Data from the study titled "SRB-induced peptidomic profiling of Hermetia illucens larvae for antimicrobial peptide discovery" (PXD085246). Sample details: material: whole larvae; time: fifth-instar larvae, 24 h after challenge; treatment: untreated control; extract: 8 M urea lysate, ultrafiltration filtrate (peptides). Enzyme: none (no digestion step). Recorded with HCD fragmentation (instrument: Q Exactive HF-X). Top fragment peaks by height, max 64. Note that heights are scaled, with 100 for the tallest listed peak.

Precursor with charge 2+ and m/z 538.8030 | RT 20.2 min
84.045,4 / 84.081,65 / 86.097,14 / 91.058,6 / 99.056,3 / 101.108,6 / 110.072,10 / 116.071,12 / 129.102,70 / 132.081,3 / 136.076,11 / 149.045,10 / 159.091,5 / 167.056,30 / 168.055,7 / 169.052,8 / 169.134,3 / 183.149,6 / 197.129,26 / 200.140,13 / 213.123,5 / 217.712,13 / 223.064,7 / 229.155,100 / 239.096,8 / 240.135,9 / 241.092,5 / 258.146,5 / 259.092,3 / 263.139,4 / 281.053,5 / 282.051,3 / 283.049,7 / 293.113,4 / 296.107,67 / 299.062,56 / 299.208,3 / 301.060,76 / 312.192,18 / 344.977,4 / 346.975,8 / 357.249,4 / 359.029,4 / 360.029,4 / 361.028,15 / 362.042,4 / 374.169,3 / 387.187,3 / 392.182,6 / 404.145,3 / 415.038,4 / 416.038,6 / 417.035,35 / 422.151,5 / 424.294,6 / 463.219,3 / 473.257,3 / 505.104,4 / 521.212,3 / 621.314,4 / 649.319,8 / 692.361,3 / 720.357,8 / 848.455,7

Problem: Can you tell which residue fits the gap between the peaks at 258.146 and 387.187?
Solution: The distance between the peaks is 129.041, which fits the residue mass of glutamate (E), 129.043.

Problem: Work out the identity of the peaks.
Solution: y2 +PL (229.155) | y3 +K (357.249) | b2 +KE (258.146) | b3 +E (387.187) | b5 +YV (649.319) | b6 +A (720.357) | b7 +K (848.455) | b8²⁺ +P (473.257) | b2-H2O (240.135) | a1 (101.108) | a6 (692.361) | int(VAK) (299.208) | int(EYV-H2O) (374.169) | int(EYV) (392.182) | int(EYVA) (463.219) | imm. E-H2O (84.045) | imm. K-NH3 (84.081) | imm. L/I (86.097) | imm. Y (136.076)

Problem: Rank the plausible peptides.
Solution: KEEYVAKPL
Confidence: high, 99%